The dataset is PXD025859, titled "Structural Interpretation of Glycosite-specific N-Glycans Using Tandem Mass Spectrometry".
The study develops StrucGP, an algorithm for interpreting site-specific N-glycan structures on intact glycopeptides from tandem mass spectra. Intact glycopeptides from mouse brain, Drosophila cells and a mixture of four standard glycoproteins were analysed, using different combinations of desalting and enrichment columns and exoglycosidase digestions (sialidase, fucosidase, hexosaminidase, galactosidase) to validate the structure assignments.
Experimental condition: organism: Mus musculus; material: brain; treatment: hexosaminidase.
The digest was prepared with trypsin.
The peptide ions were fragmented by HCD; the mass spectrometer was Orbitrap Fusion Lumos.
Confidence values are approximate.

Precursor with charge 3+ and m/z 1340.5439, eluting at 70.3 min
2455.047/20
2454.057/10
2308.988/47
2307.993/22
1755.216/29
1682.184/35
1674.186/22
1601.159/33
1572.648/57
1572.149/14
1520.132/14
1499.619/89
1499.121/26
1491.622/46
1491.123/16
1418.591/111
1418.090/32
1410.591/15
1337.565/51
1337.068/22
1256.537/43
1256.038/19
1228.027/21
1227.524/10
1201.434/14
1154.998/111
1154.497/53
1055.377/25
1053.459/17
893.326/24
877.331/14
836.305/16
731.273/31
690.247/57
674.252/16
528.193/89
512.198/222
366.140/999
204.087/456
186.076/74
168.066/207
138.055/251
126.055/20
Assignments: nothing assigned
Peptide: not identified
Neutral mass: 4018.610 Da